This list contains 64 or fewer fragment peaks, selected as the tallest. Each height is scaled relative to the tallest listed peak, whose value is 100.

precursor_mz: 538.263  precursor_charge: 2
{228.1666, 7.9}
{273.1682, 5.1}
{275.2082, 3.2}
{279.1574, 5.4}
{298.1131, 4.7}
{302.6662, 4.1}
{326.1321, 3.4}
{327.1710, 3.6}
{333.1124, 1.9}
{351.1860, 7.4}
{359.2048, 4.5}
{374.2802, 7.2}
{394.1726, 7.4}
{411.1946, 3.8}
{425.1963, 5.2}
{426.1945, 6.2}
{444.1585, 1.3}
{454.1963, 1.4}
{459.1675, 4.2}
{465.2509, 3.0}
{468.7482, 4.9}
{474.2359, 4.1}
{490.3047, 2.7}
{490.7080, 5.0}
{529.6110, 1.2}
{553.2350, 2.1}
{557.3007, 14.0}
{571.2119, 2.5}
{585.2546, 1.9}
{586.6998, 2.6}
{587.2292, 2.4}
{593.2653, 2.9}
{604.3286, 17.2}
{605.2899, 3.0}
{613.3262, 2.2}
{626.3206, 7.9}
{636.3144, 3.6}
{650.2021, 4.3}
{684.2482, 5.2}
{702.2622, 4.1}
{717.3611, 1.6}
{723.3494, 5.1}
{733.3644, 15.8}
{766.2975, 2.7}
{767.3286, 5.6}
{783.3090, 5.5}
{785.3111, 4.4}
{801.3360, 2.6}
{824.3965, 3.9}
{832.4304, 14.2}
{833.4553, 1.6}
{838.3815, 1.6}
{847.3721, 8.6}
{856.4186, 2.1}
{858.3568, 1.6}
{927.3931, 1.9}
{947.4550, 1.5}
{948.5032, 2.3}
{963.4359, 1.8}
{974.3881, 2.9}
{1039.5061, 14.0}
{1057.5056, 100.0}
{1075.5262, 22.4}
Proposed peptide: QDVEDDVKK
Confidence: 99%
Elemental formula: C44H74N12O19
Calculated monoisotopic mass: 1074.5193 Da
Intensity explained: 29%
From protein: Inosine-5'-monophosphate dehydrogenase (guaB, A0A1M7C5P0)
Order taken from the database: none
Assignments:
{228.1666, 7.9} none
{273.1682, 5.1} none
{275.2082, 3.2} y2
{279.1574, 5.4} none
{298.1131, 4.7} none
{302.6662, 4.1} y5 2+
{326.1321, 3.4} b3-NH3
{327.1710, 3.6} none
{333.1124, 1.9} none
{351.1860, 7.4} none
{359.2048, 4.5} none
{374.2802, 7.2} y3
{394.1726, 7.4} none
{411.1946, 3.8} none
{425.1963, 5.2} none
{426.1945, 6.2} none
{444.1585, 1.3} none
{454.1963, 1.4} b4-H2O
{459.1675, 4.2} internal DVED
{465.2509, 3.0} none
{468.7482, 4.9} none
{474.2359, 4.1} y8 2+
{490.3047, 2.7} none
{490.7080, 5.0} none
{529.6110, 1.2} none
{553.2350, 2.1} none
{557.3007, 14.0} none
{571.2119, 2.5} none
{585.2546, 1.9} none
{586.6998, 2.6} none
{587.2292, 2.4} b5
{593.2653, 2.9} none
{604.3286, 17.2} y5
{605.2899, 3.0} none
{613.3262, 2.2} none
{626.3206, 7.9} none
{636.3144, 3.6} none
{650.2021, 4.3} none
{684.2482, 5.2} b6-H2O
{702.2622, 4.1} b6
{717.3611, 1.6} none
{723.3494, 5.1} none
{733.3644, 15.8} y6
{766.2975, 2.7} none
{767.3286, 5.6} none
{783.3090, 5.5} b7-H2O
{785.3111, 4.4} none
{801.3360, 2.6} b7
{824.3965, 3.9} none
{832.4304, 14.2} y7
{833.4553, 1.6} none
{838.3815, 1.6} none
{847.3721, 8.6} none
{856.4186, 2.1} none
{858.3568, 1.6} none
{927.3931, 1.9} none
{947.4550, 1.5} y8
{948.5032, 2.3} none
{963.4359, 1.8} none
{974.3881, 2.9} none
{1039.5061, 14.0} none
{1057.5056, 100.0} none
{1075.5262, 22.4} parent

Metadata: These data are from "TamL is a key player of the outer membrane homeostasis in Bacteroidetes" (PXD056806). The specimen is from Flavobacterium johnsoniae. The sample: medium: CYE medium. The digest was prepared with trypsin. Mass spectrometer used: timsTOF Pro.